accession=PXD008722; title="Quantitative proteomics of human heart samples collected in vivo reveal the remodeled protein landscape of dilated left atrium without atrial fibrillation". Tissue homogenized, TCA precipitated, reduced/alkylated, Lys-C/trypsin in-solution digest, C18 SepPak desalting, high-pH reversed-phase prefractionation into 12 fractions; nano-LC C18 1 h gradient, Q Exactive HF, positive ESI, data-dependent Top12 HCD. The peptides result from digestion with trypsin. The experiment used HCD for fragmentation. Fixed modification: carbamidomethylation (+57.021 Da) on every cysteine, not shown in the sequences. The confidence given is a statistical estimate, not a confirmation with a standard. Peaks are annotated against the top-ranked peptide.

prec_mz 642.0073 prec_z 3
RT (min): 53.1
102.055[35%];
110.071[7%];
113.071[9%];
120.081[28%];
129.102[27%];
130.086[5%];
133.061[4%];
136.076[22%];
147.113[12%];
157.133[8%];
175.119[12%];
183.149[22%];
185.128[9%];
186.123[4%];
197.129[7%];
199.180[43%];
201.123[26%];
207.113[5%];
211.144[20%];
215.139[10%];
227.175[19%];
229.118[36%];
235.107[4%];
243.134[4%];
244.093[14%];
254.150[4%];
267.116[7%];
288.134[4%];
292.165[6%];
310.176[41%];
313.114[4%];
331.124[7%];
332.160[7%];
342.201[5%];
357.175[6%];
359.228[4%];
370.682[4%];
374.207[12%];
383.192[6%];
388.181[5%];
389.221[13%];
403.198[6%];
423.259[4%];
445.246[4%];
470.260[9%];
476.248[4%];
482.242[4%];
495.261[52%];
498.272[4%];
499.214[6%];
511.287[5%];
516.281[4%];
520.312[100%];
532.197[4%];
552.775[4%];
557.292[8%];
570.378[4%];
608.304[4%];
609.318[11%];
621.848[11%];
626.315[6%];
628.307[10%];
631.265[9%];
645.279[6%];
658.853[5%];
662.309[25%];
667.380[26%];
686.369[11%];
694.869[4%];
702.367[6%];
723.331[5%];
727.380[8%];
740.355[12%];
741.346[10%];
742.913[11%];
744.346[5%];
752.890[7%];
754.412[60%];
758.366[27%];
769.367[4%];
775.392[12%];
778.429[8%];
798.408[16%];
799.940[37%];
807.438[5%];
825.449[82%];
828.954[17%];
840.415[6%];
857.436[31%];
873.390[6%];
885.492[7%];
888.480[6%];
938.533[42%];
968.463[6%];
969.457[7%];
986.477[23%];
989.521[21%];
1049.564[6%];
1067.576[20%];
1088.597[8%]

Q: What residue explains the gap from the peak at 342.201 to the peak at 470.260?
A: A difference of 128.059 is observed; it matches glutamine (Q), residue mass 128.059.

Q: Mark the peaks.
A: 102.055 [imm E]; 120.081 [imm F]; 129.102 [y1-H2O]; 130.086 [y1-NH3]; 136.076 [imm Y]; 147.113 [y1]; 157.133 [internal-IA-CO]; 183.149 [internal-PI-CO]; 185.128 [internal-IA]; 199.180 [a2]; 201.123 [internal-ID-CO]; 207.113 [internal-SF-CO]; 211.144 [internal-PI]; 215.139 [internal-EI-CO]; 227.175 [b2]; 229.118 [internal-ID]; 235.107 [internal-SF]; 243.134 [internal-EI]; 244.093 [internal-DQ]; 292.165 [y2-H2O]; 310.176 [y2]; 313.114 [internal-DQS-H2O]; 331.124 [internal-DQS]; 332.160 [internal-SFP]; 342.201 [b3]; 357.175 [internal-IDQ]; 374.207 [internal-PIY]; 388.181 [internal-SSNV]; 403.198 [internal-ASFP]; 423.259 [y3]; 445.246 [internal-SFPI]; 470.260 [b4]; 520.312 [y4]; 557.292 [b5]; 626.315 [b6-H2O]; 667.380 [y5]; 740.355 [b7-H2O]; 741.346 [b7-NH3]; 754.412 [y6]; 758.366 [b7]; 807.438 [y7-H2O]; 825.449 [y7]; 840.415 [b8-NH3]; 857.436 [b8]; 938.533 [y8]; 968.463 [b9-H2O]; 969.457 [b9-NH3]; 986.477 [b9]; 1049.564 [y9-H2O]; 1067.576 [y9]

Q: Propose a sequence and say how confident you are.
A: IIDQSSNVEIASFPIYK (prob. 0.99)

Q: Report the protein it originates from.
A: Rab GTPase-activating protein 1-like (RABGAP1L, Q5R372), residues 182 to 198.

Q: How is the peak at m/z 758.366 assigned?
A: The signal at m/z 758.366 is annotated b7: the first 7 residues (IIDQSSN), charge 1+.

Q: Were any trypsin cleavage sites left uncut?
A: None were missed.

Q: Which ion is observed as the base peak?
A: Ion y4 is the peak at m/z 520.312: the last 4 residues (PIYK), charge 1+.